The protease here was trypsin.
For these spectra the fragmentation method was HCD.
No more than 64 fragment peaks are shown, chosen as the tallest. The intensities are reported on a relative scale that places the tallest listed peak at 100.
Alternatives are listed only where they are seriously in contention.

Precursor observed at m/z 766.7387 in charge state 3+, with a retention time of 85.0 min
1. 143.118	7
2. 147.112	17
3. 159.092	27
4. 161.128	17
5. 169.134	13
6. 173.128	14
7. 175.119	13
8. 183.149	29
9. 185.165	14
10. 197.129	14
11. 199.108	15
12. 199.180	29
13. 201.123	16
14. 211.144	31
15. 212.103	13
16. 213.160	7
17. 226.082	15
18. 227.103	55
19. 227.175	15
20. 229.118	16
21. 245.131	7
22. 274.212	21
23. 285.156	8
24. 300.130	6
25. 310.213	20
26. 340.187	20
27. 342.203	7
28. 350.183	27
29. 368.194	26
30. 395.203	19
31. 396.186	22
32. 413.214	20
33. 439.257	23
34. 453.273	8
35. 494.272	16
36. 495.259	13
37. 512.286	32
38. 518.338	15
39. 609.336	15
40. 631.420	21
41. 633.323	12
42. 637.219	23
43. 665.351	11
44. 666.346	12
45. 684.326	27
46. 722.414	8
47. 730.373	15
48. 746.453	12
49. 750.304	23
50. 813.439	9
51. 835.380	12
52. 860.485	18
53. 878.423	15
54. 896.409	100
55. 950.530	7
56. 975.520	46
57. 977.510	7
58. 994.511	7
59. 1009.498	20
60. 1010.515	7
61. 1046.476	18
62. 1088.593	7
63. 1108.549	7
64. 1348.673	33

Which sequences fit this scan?
QNGIVPIVEPEILPDGDHDLK
Confidence: near certain, 98%

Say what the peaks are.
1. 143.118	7 [n/a]
2. 147.112	17 [y1]
3. 159.092	27 [n/a]
4. 161.128	17 [n/a]
5. 169.134	13 [n/a]
6. 173.128	14 [n/a]
7. 175.119	13 [n/a]
8. 183.149	29 [n/a]
9. 185.165	14 [n/a]
10. 197.129	14 [n/a]
11. 199.108	15 [n/a]
12. 199.180	29 [n/a]
13. 201.123	16 [n/a]
14. 211.144	31 [n/a]
15. 212.103	13 [n/a]
16. 213.160	7 [n/a]
17. 226.082	15 [b2-NH3]
18. 227.103	55 [n/a]
19. 227.175	15 [n/a]
20. 229.118	16 [n/a]
21. 245.131	7 [n/a]
22. 274.212	21 [n/a]
23. 285.156	8 [internal NGI]
24. 300.130	6 [b3]
25. 310.213	20 [internal IVP]
26. 340.187	20 [internal PEI]
27. 342.203	7 [internal IVE]
28. 350.183	27 [n/a]
29. 368.194	26 [n/a]
30. 395.203	19 [b4-H2O]
31. 396.186	22 [b4-NH3]
32. 413.214	20 [b4]
33. 439.257	23 [internal PIVE]
34. 453.273	8 [internal PEIL]
35. 494.272	16 [b5-H2O]
36. 495.259	13 [b5-NH3]
37. 512.286	32 [b5]
38. 518.338	15 [n/a]
39. 609.336	15 [b6]
40. 631.420	21 [n/a]
41. 633.323	12 [n/a]
42. 637.219	23 [internal PDGDHD]
43. 665.351	11 [internal PIVEPE]
44. 666.346	12 [n/a]
45. 684.326	27 [y6]
46. 722.414	8 [b7]
47. 730.373	15 [n/a]
48. 746.453	12 [n/a]
49. 750.304	23 [n/a]
50. 813.439	9 [n/a]
51. 835.380	12 [n/a]
52. 860.485	18 [n/a]
53. 878.423	15 [n/a]
54. 896.409	100 [y8]
55. 950.530	7 [b9]
56. 975.520	46 [n/a]
57. 977.510	7 [n/a]
58. 994.511	7 [n/a]
59. 1009.498	20 [y9]
60. 1010.515	7 [n/a]
61. 1046.476	18 [n/a]
62. 1088.593	7 [n/a]
63. 1108.549	7 [n/a]
64. 1348.673	33 [y12]

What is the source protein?
Fructose-bisphosphate aldolase (ALDOA, A0A3Q2L254), residues 224 to 244; the same sequence is also encoded elsewhere (other genes: 1).

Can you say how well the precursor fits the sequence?
Using the theoretical m/z of 766.7374, one obtains an error of +1.7 ppm.

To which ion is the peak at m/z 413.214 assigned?
The peak at m/z 413.214 is the ion b4, which here means the first 4 residues (QNGI), charge 1+.

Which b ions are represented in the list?
b3, b4, b5, b6, b7 and b9.